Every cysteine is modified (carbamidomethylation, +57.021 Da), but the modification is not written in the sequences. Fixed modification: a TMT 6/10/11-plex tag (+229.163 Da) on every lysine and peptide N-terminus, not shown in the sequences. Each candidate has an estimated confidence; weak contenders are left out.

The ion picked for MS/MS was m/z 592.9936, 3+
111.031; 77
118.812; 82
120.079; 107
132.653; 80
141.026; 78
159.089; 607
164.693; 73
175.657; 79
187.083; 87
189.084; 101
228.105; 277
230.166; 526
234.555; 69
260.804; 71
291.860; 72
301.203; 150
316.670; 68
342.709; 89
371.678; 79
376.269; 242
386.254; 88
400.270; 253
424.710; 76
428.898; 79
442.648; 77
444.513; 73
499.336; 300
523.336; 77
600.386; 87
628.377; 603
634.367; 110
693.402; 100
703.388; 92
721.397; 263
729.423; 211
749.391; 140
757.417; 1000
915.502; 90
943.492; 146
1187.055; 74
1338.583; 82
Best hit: unidentified

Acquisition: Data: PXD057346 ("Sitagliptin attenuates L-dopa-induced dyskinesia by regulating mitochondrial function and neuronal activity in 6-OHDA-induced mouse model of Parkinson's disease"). The sample derives from Mus musculus. Sample details: run type: fraction series; material: striatum; mixed conditions: vehicle + L-dopa and sitagliptin + L-dopa; fraction: fraction 09. The peptides come from proteins digested with trypsin. Spectra were recorded on Orbitrap Exploris 240 using HCD fragmentation.